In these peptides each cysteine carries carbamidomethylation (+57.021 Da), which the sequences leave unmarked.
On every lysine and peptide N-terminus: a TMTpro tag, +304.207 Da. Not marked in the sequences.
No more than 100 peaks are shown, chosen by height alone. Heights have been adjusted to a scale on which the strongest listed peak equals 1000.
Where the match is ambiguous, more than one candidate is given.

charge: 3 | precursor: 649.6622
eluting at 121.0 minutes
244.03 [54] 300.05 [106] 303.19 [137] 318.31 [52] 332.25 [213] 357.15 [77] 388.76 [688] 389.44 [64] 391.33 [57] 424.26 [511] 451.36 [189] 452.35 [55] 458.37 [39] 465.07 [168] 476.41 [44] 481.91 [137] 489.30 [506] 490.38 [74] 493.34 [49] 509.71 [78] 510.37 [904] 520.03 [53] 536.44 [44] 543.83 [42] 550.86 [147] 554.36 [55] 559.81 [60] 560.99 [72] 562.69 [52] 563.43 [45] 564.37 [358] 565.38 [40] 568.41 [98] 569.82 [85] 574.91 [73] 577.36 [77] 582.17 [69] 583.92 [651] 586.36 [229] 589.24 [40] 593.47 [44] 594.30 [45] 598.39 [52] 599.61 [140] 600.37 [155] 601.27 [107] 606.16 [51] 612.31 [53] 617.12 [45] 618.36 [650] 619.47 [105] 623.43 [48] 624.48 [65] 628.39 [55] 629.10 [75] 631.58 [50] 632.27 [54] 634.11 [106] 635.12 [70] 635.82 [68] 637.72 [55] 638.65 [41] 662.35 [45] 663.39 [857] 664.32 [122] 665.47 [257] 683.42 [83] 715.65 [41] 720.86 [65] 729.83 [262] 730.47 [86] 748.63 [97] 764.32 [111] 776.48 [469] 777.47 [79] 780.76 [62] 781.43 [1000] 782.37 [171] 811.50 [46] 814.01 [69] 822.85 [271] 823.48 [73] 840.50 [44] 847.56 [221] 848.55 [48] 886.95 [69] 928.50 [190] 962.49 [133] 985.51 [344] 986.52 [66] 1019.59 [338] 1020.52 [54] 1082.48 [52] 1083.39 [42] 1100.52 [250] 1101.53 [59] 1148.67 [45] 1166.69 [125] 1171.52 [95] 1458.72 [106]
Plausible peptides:
- CVVLADGFYEWQR 99%
Modified residues: only the fixed ones
Elemental formula: C83[13C]7H132N20[15N]2O24S
Bond coverage: 11 of 12
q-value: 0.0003
Protein: Abasic site processing protein HMCES (HMCES, Q96FZ2)
Species: Homo sapiens
Measured neutral mass: 1945.965 Da
Order not shown by the fragments: C1-V2
Assigned peaks: 303.19 (y(2)+); 332.25 (b(3)++); 388.76 (b(4)++); 391.33 (y(5)++); 424.26 (b(5)++); 465.07 (y(6)++); 481.91 (b(6)++); 489.30 (y(3)+); 490.38 (y(3)+ isotope); 493.34 (y(7)++); 510.37 (b(7)++); 536.44 (a(2)+); 550.86 (y(8)++); 564.37 (b(2)+); 565.38 (b(2)+ isotope); 583.92 (b(8)++); 586.36 (y(9)++); 600.37 (y(4)-H2O+); 618.36 (y(4)+); 619.47 (y(4)+ isotope); 663.39 (b(3)+); 664.32 (b(3)+ isotope); 665.47 (b(9)++); 683.42 (y(11)-H2O++); 729.83 (b(10)++); 764.32 (y(5)-NH3+); 776.48 (b(4)+); 777.47 (b(4)+ isotope); 781.43 (y(5)+); 782.37 (y(5)+ isotope); 822.85 (b(11)++); 847.56 (b(5)+); 848.55 (b(5)+ isotope); 886.95 (b(12)++); 928.50 (y(6)+); 962.49 (b(6)+); 985.51 (y(7)+); 986.52 (y(7)+ isotope); 1019.59 (b(7)+); 1020.52 (b(7)+ isotope); 1082.48 (y(8)-H2O+); 1083.39 (y(8)-H2O+ isotope); 1100.52 (y(8)+); 1101.53 (y(8)+ isotope); 1148.67 (b(8)-H2O+); 1166.69 (b(8)+); 1171.52 (y(9)+); 1458.72 (b(10)+)

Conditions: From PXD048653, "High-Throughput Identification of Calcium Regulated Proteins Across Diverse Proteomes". Sampled organism(s): Homo sapiens. Proteome integral solubility alteration (PISA) thermal stability assays were used to find proteins whose thermostability changes with calcium, across human cell lysate, yeast lysate and mouse mitochondria. In these runs, HEK293T lysates treated with EGTA, calcium, magnesium or calcium plus magnesium were heated over a 42-62 °C gradient, and the soluble fractions were TMTpro-multiplexed and fractionated. Experimental condition: strain: HEK293T; material: cell lysate, soluble fraction after heating; treatment: thermal gradient 42-62 °C (PISA); fraction: 3. The protease here was trypsin. Acquisition: CID on Orbitrap Eclipse. Fragment masses are of low resolution, good to about 0.5 m/z.